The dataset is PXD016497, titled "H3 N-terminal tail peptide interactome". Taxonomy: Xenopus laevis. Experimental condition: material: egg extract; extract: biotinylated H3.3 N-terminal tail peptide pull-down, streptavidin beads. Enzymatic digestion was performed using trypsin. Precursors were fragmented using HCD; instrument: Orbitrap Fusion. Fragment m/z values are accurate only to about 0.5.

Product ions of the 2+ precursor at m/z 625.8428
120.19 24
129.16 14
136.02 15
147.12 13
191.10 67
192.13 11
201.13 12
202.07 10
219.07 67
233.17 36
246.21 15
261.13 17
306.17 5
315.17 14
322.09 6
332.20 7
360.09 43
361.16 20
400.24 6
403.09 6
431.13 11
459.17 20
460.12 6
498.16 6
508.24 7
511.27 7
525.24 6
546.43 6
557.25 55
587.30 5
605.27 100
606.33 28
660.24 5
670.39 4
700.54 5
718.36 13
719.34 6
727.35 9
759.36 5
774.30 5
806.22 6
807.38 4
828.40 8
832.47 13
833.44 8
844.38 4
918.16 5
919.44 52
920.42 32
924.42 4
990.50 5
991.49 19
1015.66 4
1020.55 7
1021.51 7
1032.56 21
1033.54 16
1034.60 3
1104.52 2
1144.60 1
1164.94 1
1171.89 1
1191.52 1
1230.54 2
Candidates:
  AFISNIPFDVK [99%]
Mods: none | Formula: C60H91N13O16 | Precursor error: +0.3 ppm | Precursor neutral mass: 1249.671 Da
Fragment ions: 120.19: Imm-F, 129.16: y1-H2O, 147.12: y1, 191.10: a2, 201.13: b2-H2O, 219.07: b2, 246.21: y2, 315.17: b3-NH3, 332.20: b3, 360.09: y6^2, 361.16: y3, 508.24: y4, 587.30: y5-H2O, 605.27: y5, 606.33: y5 M+1, 718.36: y6, 719.34: y6 M+1, 832.47: y7, 833.44: y7 M+1, 919.44: y8, 920.42: y8 M+1, 1015.66: y9-NH3, 1032.56: y9, 1033.54: y9 M+1, 1104.52: b10